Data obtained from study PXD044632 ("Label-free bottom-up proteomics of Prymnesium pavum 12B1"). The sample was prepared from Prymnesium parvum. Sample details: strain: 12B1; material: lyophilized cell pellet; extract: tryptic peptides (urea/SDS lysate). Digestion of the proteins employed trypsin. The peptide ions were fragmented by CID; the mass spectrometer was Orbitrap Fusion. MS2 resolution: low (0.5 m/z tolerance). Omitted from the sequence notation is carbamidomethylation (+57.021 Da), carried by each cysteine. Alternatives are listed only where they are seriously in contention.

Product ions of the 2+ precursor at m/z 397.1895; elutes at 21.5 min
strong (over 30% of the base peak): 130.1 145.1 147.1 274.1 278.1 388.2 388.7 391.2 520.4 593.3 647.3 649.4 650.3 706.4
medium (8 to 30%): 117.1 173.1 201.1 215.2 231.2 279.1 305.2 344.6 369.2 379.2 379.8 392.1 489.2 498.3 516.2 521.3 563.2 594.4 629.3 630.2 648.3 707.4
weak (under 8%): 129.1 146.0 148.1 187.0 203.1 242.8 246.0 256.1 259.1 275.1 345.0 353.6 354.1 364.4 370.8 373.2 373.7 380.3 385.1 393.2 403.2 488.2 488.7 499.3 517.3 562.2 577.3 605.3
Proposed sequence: SGEELMK (0.99)
Calculated monoisotopic mass: 792.3688 Da
Mass error: -5.4 ppm
Matched intensity: 55%
Backbone bonds with an ion: 6 of 6
Organism: Prymnesium parvum
Observed mass: 792.364 Da
Residues whose order the peaks leave open: none
Identified fragments: a2 at 117.1 | y1-H2O at 129.1 | b2 at 145.1 | y1 at 147.1 | b3-H2O at 256.1 | b3 at 274.1 | y2 at 278.1 | y3-H2O at 373.2 | b4-H2O at 385.1 | parent-H2O²⁺ at 388.2 | y3 at 391.2 | y3 13C at 392.1 | b4 at 403.2 | a5 at 488.2 | b5-H2O at 498.3 | b5-H2O 13C at 499.3 | b5 at 516.2 | b5 13C at 517.3 | y4 at 520.4 | y4 13C at 521.3 | b6-H2O at 629.3 | b6 at 647.3 | y5 at 649.4 | y6 at 706.4